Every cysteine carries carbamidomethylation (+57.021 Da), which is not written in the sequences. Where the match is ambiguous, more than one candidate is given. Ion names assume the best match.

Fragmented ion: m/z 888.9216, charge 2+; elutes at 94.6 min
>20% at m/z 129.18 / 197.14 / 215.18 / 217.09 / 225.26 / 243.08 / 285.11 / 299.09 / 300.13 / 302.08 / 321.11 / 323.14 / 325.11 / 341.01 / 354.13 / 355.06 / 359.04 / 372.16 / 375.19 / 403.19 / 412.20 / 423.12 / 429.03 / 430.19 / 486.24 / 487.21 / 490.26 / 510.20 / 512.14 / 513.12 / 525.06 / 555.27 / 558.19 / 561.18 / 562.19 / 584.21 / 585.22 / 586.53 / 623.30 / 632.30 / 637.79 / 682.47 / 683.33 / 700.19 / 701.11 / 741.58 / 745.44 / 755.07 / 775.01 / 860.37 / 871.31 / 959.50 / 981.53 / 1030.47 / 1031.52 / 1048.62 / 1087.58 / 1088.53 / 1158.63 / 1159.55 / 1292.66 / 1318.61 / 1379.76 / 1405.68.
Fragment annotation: 375.19 y3 +LDK | 490.26 y4 +D | 561.18 y5 +A | 632.30 y6 +A | 745.44 y7 +L | 860.37 y8 +D | 959.50 y9 +V | 1030.47 y10 +A | 1087.58 y11 +G | 1158.63 y12 +A | 1318.61 y13 +C | 1405.68 y14 +S | 243.08 b2 +EL | 372.16 b3 +E | 129.18 y1-H2O | 354.13 b3-H2O | 215.18 a2 | 1088.53 y11 13C | 1159.55 y12 13C
Top candidate: ELESCAGAVDLAADLDK, probability 0.99
Elemental formula: C73H121N19O30S
Calculated mass: 1775.8247 Da
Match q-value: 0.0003
Protein match: Harpin binding protein 1 (HrBP1, Q5QJB4)
Position in protein: 110-126
Species: Solanum lycopersicum
Order taken from the database: E1-L2, L15-K17

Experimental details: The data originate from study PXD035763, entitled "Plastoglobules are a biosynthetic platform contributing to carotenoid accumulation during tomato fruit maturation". Species: Solanum lycopersicum. Conditions of this sample: strain: Micro-Tom; material: fruit plastoglobules. Digestion was done with trypsin. Acquisition instrument: Orbitrap Exploris 480. Low-resolution MS/MS; allow 0.5 m/z on fragment masses.